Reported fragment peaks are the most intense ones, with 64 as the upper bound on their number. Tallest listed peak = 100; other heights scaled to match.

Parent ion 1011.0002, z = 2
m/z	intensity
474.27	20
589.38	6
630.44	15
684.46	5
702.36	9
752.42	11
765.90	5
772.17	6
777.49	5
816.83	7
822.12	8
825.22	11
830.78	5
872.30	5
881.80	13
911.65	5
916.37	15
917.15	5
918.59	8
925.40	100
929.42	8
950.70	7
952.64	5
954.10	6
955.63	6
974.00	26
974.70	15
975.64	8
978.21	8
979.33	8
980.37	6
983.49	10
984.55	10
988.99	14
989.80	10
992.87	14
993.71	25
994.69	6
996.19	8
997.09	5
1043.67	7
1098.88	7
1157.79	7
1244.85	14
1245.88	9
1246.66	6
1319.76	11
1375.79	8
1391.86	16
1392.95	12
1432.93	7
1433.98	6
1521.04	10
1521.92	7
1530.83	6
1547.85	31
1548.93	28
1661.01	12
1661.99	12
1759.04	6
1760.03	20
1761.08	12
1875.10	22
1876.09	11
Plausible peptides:
1) (cam)-DSLQEFSNANRLDLVDK [medium]
2) D(cam)SLQEFSNANRLDLVDK [very low]
Annotated peaks for the leading candidate:
589.38 → y5
1043.67 → y9
1157.79 → y10
1244.85 → y11
1391.86 → y12
1521.04 → y13
825.22 → y14^2
881.80 → y15^2
925.40 → y16^2
630.44 → b5
777.49 → b6
1319.76 → b11
1432.93 → b12
1547.85 → b13
1661.01 → b14
1760.03 → b15
1875.10 → b16
684.46 → y6-H2O
955.63 → y8-NH3
916.37 → y16-H2O^2
1530.83 → b13-NH3
1245.88 → y11 13C
1392.95 → y12 13C
1433.98 → b12 13C
1521.92 → y13 13C
1548.93 → b13 13C
1661.99 → b14 13C
1761.08 → b15 13C
1876.09 → b16 13C

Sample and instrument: Sample organism: Bacillus subtilis subsp. subtilis str. 168. Sample details: strain: 168 trp+; material: cells (intracellular proteins); extract: Lys-C digest; method: LTQ Orbitrap Elite, CID. Fragmentation was carried out by CID. Low-resolution MS/MS; allow 0.5 m/z on fragment masses.